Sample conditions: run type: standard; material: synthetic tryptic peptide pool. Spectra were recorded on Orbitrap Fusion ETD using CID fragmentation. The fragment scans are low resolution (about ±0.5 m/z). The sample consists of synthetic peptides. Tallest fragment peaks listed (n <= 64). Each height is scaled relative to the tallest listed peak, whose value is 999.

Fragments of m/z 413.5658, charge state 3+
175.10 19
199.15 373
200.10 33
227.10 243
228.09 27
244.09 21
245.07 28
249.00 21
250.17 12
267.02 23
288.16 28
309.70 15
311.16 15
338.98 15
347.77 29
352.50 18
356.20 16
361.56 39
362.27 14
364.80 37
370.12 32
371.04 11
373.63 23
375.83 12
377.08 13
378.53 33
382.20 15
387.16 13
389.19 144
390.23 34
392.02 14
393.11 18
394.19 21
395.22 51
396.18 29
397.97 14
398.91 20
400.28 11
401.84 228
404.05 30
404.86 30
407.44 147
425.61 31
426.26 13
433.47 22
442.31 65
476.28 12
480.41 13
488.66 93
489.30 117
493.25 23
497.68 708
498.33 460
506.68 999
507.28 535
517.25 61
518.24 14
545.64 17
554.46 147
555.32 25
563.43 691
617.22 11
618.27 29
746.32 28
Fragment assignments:
288.16	y2 +LR
389.19	y3 +T
517.25	y4 +Q
618.27	y5 +T
746.32	y6 +Q
373.63	y6^2
442.31	y7^2 +H
506.68	y8^2 +E
563.43	y9^2 +I
227.10	b2 +II
493.25	b4 +EH
554.46	y9-H2O^2
199.15	a2
407.44	p-H2O^3
390.23	y3 13C
518.24	y4 13C
Best candidate: IIEHQTQTLR
Confidence in the match: secure, 99%
Other candidates: none close
Modifications: none
Chemical formula: C53H91N17O17
Calculated mass: 1237.6779 Da
Precursor error: -1.9 ppm
Intensity explained: 50%
Backbone bonds with an ion: 8 of 9
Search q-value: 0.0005
Precursor neutral mass: 1237.676 Da